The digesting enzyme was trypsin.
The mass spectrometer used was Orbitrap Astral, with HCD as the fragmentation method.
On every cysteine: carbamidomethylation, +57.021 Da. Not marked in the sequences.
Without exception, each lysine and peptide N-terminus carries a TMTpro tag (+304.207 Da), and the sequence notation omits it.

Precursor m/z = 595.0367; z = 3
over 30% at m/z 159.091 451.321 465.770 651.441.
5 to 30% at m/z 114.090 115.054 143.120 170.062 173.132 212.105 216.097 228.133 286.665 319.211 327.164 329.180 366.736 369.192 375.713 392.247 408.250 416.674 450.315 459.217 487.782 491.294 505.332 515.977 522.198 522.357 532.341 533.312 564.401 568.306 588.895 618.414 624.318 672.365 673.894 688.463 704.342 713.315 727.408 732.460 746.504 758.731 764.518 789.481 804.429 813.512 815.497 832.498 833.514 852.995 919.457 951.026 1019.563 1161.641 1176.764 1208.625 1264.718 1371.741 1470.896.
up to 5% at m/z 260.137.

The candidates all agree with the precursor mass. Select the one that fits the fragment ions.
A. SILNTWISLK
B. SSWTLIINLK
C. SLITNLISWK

SILNTWISLK, option A. b and y ions matched in the spectrum: 9 for A, 3 for B and 5 for C.

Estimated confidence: confident
Ion assignments: immonium W 159.09; internal-LNT 329.18; b1 392.25; y1 451.32; b2 505.33; y2 564.40; b3 618.41; y3 651.44; b4 732.46; y4-H2O 746.50; y4 764.52; b5-H2O 815.50; b5 833.51